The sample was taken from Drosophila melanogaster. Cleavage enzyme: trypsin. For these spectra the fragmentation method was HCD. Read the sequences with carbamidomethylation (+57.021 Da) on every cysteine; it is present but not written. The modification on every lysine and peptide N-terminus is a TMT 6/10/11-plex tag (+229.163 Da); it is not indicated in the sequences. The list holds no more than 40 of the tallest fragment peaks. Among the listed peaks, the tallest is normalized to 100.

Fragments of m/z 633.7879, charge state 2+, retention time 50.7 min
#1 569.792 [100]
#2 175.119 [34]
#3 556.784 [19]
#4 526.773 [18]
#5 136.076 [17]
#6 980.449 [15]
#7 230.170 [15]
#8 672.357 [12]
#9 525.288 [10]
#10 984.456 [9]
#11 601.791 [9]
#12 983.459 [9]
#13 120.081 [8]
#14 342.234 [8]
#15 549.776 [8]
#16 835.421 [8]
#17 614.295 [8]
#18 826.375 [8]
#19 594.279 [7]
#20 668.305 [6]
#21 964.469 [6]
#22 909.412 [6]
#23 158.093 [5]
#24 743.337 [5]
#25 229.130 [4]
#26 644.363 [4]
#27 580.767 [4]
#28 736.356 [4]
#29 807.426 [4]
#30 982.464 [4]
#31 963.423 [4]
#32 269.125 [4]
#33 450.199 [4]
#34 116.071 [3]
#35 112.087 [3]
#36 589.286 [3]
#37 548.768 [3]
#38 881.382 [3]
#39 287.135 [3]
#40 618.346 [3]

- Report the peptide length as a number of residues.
  7 residues.

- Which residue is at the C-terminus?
  It is arginine (R).

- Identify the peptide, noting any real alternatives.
  M(ox)M(ox)EFYER [0.99]

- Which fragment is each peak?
  175.119 y1+, 614.295 y4+, 743.337 y5+, 963.423 b5+, 158.093 y1-NH3+, 287.135 y2-NH3+, 450.199 y3-NH3+, 826.375 y6-CH4SO+, 589.286 b3-CH4SO+, 736.356 b4-CH4SO+, 601.791 precursor-CH4SO++, 112.087 imm(R-NH3), 120.081 imm(F), 136.076 imm(Y), 230.170 whole tag